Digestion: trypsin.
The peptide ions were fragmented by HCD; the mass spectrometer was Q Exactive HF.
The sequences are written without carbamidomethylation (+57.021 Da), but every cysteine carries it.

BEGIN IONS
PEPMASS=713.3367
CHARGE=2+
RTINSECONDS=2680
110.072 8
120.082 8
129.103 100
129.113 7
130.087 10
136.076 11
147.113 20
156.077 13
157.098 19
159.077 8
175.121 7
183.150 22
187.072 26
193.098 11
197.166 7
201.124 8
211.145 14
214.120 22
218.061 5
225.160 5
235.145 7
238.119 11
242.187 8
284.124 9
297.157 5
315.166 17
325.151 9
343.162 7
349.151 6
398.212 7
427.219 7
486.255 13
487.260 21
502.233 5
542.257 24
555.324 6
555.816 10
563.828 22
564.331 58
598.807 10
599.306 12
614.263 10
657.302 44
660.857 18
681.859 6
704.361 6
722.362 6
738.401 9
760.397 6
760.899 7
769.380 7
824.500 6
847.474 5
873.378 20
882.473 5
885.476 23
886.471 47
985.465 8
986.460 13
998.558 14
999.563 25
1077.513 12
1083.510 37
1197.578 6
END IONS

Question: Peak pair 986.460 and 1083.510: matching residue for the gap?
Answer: A difference of 97.050 is observed; it matches proline (P), residue mass 97.053.

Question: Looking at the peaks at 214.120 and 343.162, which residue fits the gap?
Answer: Difference 129.042, in line with glutamate (E) (residue mass 129.043).

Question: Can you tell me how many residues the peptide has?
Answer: Number of residues: 14.

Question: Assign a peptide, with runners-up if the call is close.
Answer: GVGEPLSEPGEFAH 99%

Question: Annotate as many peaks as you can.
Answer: a(2) 129.103; y(6) 657.302; y(10) 1083.510; y(10)++ 542.257; b(3) 214.120; y(8) 873.378; b(2) 157.098; a(4) 315.166; y(9) 986.460; y(1) 156.077; b(4)-H2O 325.151; internal-GEP 284.124; imm. H 110.072; imm. F 120.082; b(4) 343.162; internal-EPLS 427.219; b(8) 769.380; internal-PGEFA 502.233

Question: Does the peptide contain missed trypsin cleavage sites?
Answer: None present.